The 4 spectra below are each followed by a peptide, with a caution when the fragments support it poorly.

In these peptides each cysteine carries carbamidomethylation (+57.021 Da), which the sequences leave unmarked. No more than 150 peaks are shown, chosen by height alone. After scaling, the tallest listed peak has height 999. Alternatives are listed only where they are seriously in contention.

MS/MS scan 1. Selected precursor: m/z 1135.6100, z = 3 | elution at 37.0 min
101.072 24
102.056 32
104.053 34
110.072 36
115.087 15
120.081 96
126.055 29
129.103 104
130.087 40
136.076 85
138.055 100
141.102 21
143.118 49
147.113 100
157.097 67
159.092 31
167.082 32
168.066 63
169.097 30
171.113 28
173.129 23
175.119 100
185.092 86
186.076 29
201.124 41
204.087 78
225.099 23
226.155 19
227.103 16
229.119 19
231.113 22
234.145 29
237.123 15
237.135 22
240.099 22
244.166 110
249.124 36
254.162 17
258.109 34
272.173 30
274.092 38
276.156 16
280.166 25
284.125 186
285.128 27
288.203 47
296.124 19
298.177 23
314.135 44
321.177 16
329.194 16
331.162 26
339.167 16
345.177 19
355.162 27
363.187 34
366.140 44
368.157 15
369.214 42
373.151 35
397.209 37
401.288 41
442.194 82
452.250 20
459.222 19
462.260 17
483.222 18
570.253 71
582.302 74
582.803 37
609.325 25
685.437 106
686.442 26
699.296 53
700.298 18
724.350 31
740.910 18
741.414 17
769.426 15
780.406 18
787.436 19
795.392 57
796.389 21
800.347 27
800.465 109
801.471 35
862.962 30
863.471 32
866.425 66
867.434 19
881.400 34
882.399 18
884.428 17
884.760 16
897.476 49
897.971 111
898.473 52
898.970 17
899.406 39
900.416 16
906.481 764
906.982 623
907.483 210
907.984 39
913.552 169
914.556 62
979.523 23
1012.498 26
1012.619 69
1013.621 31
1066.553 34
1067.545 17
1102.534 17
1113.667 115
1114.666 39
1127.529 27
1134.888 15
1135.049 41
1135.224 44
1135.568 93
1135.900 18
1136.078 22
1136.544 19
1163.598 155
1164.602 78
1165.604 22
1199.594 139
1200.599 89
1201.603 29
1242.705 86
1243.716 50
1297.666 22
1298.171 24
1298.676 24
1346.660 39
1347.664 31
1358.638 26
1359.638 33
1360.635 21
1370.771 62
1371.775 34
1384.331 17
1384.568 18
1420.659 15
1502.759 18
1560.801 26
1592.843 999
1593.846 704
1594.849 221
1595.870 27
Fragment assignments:
ion	m/z
y1+ +R	175.119
y2+ +I	288.203
y3+ +I	401.288
y6+ +GNL	685.437
y7+ +D	800.465
y8+ +L	913.552
y9+ +V	1012.619
y10+ +T	1113.667
y11+ +E	1242.705
y12+ +Q	1370.771
y15++ +PEQ	862.962
y16++ +S	906.481
y13-H2O++	740.910
y16-H2O++	897.476
y16-NH3++	897.971
int(SPE-H2O)	296.124
int(SPE)	314.135
int(PEQ)	355.162
int(SPEQ)	442.194
int(PEQQ)	483.222
imm. Q	101.072
imm. E	102.056
imm. H	110.072
imm. F	120.081
y6+ M+1	686.442
y13-H2O++ M+1	741.414
y7+ M+1	801.471
y15++ M+1	863.471
y16-NH3++ M+1	898.473
y16-NH3++ M+2	898.970
y16++ M+1	906.982
y16++ M+2	907.483
y16++ M+3	907.984
y8+ M+1	914.556
y9+ M+1	1013.621
y10+ M+1	1114.666
y11+ M+1	1243.716
y12+ M+1	1371.775
Proposed sequence: HIRFKPTLSQ(deam)QQKSPEQQETVLDGNLIIR
Certainty: long shot
Close rivals: HIRFKPTLSQQQ(deam)KSPEQQETVLDGNLIIR - long shot; HIRFKPTLSQQ(deam)QKSPEQQETVLDGNLIIR - long shot; HIRFKPTLSQQQKSPEQQETVLDGNLIIR selected as M+1 - long shot

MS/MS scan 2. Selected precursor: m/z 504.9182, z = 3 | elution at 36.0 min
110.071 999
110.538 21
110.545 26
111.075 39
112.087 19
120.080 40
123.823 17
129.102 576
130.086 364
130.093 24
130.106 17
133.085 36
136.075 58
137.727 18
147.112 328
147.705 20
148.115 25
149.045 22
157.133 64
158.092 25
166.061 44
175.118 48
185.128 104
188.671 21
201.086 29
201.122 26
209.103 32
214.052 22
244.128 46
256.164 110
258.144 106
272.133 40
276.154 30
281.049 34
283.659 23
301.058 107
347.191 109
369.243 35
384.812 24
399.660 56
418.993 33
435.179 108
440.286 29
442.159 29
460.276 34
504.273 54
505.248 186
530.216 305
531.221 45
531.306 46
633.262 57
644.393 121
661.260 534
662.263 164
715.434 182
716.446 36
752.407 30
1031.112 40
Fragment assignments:
ion	m/z
y1+ +K	147.112
y2+ +E	276.154
y3+ +A	347.191
y4+ +I	460.276
y5+ +A	531.306
y6+ +L	644.393
y7+ +A	715.434
b2+ +RD	272.133
b4+ +EE	530.216
b5+ +M	661.260
b6++ +H	399.660
b7++ +A	435.179
y1-H2O+	129.102
y1-NH3+	130.086
y2-H2O+	258.144
a5+	633.262
int(AL-CO)	157.133
int(AL)	185.128
int(AE)	201.086
int(HA)	209.103
int(ALA)	256.164
imm. H	110.071
imm. R-NH3	112.087
imm. H M+1	111.075
y1-H2O+ M+1	130.106
y1+ M+1	148.115
b4+ M+1	531.221
b5+ M+1	662.263
Proposed sequence: RDEEMHALAIAEK
Certainty: near certain
Theoretical neutral mass: 1511.7402 Da | Matched intensity: 80% | Cleavages seen: 10 of 12

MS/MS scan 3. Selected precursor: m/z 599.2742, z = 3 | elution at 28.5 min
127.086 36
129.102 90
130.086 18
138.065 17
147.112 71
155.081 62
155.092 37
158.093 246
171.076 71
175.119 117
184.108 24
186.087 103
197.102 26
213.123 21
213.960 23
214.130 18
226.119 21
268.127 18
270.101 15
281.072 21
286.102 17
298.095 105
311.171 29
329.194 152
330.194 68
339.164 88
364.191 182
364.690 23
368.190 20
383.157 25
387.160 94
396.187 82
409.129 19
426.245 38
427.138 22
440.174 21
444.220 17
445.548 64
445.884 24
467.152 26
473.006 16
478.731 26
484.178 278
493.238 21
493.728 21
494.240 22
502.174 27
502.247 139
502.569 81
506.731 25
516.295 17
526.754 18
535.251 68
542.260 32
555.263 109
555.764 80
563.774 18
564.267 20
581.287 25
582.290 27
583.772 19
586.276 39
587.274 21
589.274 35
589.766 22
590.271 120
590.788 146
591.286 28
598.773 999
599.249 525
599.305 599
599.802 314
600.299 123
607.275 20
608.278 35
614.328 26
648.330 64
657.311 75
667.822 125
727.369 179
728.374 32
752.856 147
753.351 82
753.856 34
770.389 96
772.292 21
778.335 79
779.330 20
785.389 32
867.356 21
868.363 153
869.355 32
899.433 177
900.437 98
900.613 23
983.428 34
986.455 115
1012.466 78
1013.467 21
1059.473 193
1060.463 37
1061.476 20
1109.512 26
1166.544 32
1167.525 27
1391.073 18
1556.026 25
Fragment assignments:
ion	m/z
y1+ +R	175.119
y3+ +PG	329.194
y4+ +P	426.245
y5+ +C	586.276
y6+ +A	657.311
y7+ +L	770.389
y8+ +E	899.433
y9+ +C	1059.473
b3+ +(ac)-GWT	387.160
y1-NH3+	158.093
y2-H2O+	214.130
y10-H2O++	589.766
y11-H2O++	667.822
b5-H2O+	582.290
int(HCE-H2O)	409.129
int(HCE)	427.138
y3+ M+1	330.194
y5+ M+1	587.274
y8+ M+1	900.437
Proposed sequence: (ac)-GWTGRHCELACPPGR
Certainty: near certain
Theoretical neutral mass: 1794.8042 Da | Matched intensity: 20% | Cleavages seen: 9 of 14

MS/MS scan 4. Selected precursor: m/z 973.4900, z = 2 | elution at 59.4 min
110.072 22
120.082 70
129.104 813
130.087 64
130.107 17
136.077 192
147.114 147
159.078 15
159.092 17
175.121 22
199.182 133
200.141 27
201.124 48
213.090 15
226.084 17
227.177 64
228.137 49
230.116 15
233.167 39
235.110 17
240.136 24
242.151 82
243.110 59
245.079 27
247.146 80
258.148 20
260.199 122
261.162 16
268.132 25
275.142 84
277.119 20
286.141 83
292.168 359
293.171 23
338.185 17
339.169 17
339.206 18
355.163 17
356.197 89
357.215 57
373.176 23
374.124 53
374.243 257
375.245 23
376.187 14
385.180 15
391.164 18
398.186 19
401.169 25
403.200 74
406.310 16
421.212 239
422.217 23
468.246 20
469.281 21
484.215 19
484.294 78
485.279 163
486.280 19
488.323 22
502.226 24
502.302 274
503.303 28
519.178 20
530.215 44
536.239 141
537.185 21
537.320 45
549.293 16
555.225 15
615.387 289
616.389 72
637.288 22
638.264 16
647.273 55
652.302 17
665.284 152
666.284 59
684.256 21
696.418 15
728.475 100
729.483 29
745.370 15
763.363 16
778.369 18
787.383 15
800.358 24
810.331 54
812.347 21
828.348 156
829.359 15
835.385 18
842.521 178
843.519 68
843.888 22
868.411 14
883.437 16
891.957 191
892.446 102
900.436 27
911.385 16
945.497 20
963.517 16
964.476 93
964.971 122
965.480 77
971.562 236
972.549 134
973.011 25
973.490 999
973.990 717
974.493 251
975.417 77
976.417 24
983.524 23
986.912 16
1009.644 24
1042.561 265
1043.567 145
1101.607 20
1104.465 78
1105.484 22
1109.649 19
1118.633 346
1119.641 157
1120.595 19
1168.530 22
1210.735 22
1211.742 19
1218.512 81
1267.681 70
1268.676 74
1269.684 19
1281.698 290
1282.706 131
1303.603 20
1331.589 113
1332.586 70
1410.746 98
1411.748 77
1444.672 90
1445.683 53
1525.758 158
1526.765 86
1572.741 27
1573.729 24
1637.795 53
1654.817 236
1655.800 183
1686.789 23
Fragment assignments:
ion	m/z
y1+ +K	147.114
y2+ +L	260.199
y3+ +N	374.243
y4+ +Q	502.302
y5+ +I	615.387
y6+ +I	728.475
y7+ +N	842.521
y8+ +E	971.562
y9+ +F	1118.633
y10+ +Y	1281.698
y11+ +E	1410.746
y12+ +D	1525.758
y13+ +E	1654.817
y14++ +K	891.957
b2+ +YK	292.168
b3+ +E	421.212
b4+ +D	536.239
b5+ +E	665.284
b6+ +Y	828.348
b7+ +F	975.417
b8+ +E	1104.465
b9+ +N	1218.512
b10+ +I	1331.589
b11+ +I	1444.672
b12+ +Q	1572.741
b13+ +N	1686.789
b13++	843.888
b14++ +L	900.436
y1-H2O+	129.104
y1-NH3+	130.087
y3-NH3+	357.215
y4-H2O+	484.294
y4-NH3+	485.279
y9-NH3+	1101.607
y13-NH3+	1637.795
y14-NH3++	883.437
b2-NH3+	275.142
b3-H2O+	403.200
b5-H2O+	647.273
b6-H2O+	810.331
b13-NH3++	835.385
a5+	637.288
a6+	800.358
a10+	1303.603
p-H2O++	964.476
p-NH3++	964.971
p++	973.490
int(II-CO)	199.182
int(NI-CO)	200.141
int(II)	227.177
int(NI)	228.137
int(KE-H2O)	240.136
int(IQ)	242.151
int(QN)	243.110
int(ED)	245.079
int(KE)	258.148
int(FE)	277.119
int(KED-H2O)	355.163
int(IQN)	356.197
int(KED)	373.176
int(EDE)	374.124
int(FEN)	391.164
int(NIIQ)	469.281
int(EDEY)	537.185
imm. F	120.082
imm. Y	136.077
y1-H2O+ M+1	130.107
b2+ M+1	293.171
y3+ M+1	375.245
b3+ M+1	422.217
y4-NH3+ M+1	486.280
y4+ M+1	503.303
y5+ M+1	616.389
b5+ M+1	666.284
y6+ M+1	729.483
y7+ M+1	843.519
p-NH3++ M+1	965.480
p++ M+1	973.990
p++ M+2	974.493
b7+ M+1	976.417
y9+ M+1	1119.641
y10+ M+1	1282.706
b10+ M+1	1332.586
y11+ M+1	1411.748
b11+ M+1	1445.683
y12+ M+1	1526.765
Proposed sequence: YKEDEYFENIIQNLK
Certainty: near certain
Theoretical neutral mass: 1944.9469 Da | Matched intensity: 82% | Cleavages seen: 14 of 14

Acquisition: Derived from Homo sapiens. Acquired with HCD fragmentation.